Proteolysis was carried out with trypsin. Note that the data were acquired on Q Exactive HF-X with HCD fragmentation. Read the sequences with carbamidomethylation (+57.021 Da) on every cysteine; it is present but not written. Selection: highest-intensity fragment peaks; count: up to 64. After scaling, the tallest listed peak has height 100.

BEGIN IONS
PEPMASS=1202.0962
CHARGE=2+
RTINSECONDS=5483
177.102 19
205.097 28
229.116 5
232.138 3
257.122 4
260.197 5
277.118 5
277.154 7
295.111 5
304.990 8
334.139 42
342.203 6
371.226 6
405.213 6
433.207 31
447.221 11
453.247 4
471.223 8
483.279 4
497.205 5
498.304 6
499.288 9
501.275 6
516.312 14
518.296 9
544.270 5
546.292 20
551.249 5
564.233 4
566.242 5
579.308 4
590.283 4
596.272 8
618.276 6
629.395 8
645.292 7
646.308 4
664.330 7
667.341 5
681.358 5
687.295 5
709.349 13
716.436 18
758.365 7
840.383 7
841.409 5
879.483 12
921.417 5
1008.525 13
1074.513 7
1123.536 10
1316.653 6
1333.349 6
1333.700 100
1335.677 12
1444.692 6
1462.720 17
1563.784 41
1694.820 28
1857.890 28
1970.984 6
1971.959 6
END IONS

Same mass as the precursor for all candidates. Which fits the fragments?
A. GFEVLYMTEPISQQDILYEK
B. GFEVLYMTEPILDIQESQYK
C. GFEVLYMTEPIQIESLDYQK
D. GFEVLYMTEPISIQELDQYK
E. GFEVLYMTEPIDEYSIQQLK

E, namely GFEVLYMTEPIDEYSIQQLK.

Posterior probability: 99%
Fragment assignments:
mz,ion
260.197,y2
516.312,y4
629.395,y5
716.436,y6
879.483,y7
1008.525,y8
1333.700,y11
667.341,y11++
1462.720,y12
1563.784,y13
1694.820,y14
1857.890,y15
1970.984,y16
205.097,b2
334.139,b3
433.207,b4
546.292,b5
709.349,b6
840.383,b7
371.226,y3-NH3
498.304,y4-H2O
499.288,y4-NH3
1316.653,y11-NH3
177.102,a2
405.213,a4
518.296,a5
681.358,a6
229.116,internal-EV
257.122,internal-QQ
277.118,internal-FE
277.154,internal-LY
295.111,internal-YM
342.203,internal-EVL
618.276,internal-PIDEY